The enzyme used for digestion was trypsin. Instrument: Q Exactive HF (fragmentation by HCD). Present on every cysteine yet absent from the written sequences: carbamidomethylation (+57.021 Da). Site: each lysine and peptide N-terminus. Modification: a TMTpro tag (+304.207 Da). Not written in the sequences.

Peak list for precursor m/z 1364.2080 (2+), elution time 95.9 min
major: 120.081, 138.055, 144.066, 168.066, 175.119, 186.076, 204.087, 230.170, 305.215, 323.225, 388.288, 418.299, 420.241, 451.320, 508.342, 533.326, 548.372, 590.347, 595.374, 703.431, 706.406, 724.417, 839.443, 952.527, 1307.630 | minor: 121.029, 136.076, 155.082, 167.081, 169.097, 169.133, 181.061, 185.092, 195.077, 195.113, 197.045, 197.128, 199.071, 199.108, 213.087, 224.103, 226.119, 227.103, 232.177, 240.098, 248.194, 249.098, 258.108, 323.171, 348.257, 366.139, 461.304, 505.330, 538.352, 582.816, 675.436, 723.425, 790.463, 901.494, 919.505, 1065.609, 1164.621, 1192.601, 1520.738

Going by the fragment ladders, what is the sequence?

Precursor m/z 1364.2080 at 2+ works out to 2726.401 Da neutral mass.

The y ions, taken from the C-terminus, build up from water plus a proton (19.018):
y1 451.320: +432.302 = K(+304.21)
y2 508.342: +57.022 = G
y3 595.374: +87.032 = S
y4 724.417: +129.043 = E
y5 839.443: +115.026 = D
y6 952.527: +113.084 = L/I
y7 1065.609: +113.082 = L/I
From the last y ion to the intact peptide (MH+): 1661.80 = residues not identified by this step

b series (read from the N-terminus; start 1.007, a proton):
b1 420.241: +419.234 = D with the terminal +304.21
b2 533.326: +113.085 = L/I
b3 590.347: +57.021 = G
b4 703.431: +113.084 = L/I
b5 790.463: +87.032 = S
b6 919.505: +129.042 = E
b ion 1192.601: +273.096 = maybe C(+57.02) + L/I, or S + W; order not shown
b ion 1307.630: +115.029 = D
b ion 1520.738: +213.108 = maybe G + R, or N + V; order not shown

The complement of y 1065.609 lies 142.07 from b 1520.738: perhaps A + A

These steps get as far as DLGLSE<gap 273.096>D<gap 213.108><gap 142.07>LLDESGK, leaving the gaps open. Leu and Ile weigh the same, so both are written L.

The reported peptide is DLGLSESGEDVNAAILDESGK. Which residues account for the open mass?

- SGE: calculated 273.096, observed 273.096
- VN: calculated 213.111, observed 213.108
- AA: calculated 142.074, observed 142.07
Whole peptide: calculated 2726.411 Da, measured 2726.401.

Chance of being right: 99%
Identified fragments:
- y1, 451.320
- y2, 508.342
- y3, 595.374
- y4, 724.417
- y5, 839.443
- y6, 952.527
- y7, 1065.609
- b1, 420.241
- b2, 533.326
- b3, 590.347
- b4, 703.431
- b5, 790.463
- b6, 919.505
- b9, 1192.601
- b10, 1307.630
- b12, 1520.738
- y4-H2O, 706.406
- b6-H2O, 901.494
- a2, 505.330
- a4, 675.436
- cleaved tag, 305.215